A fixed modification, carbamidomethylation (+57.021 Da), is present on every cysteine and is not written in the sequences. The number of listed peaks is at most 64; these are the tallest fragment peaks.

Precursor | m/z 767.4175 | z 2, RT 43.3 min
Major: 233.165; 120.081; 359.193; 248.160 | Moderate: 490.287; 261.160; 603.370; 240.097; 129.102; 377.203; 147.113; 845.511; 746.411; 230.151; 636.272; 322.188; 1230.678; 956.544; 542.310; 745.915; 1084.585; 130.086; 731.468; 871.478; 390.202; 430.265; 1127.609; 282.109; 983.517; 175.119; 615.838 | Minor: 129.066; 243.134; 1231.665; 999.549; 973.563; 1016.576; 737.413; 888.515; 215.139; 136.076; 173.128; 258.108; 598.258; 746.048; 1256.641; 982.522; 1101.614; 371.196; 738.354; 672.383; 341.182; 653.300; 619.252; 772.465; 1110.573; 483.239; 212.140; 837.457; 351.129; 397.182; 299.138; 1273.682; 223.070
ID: [+43.0058]-FLEQQNKLLETK
How sure: very strong
Modified residues: carbamylation on the N-terminus
Theoretical neutral mass: 1532.8199 Da
Error: +0.4 ppm
Neutral mass: 1532.820 Da
Annotated peaks: imm. F (120.081) | y1-H2O (129.102) | y1-NH3 (130.086) | y1 (147.113) | internal-LE-CO (215.139) | y2-H2O (230.151) | internal-EQ-H2O (240.097) | internal-LE (243.134) | y2 (248.160) | internal-EQ (258.108) | y3-H2O (359.193) | internal-LEQ (371.196) | y3 (377.203) | y4 (490.287) | y9-H2O++ (542.310) | y5 (603.370) | y10++ (615.838) | y11++ (672.383) | y6 (731.468) | y7 (845.511) | y8-NH3 (956.544) | y8 (973.563) | y9 (1101.614) | y10 (1230.678)

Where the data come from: Origin (species): Homo sapiens. Cleavage enzyme: trypsin. Fragmentation by HCD.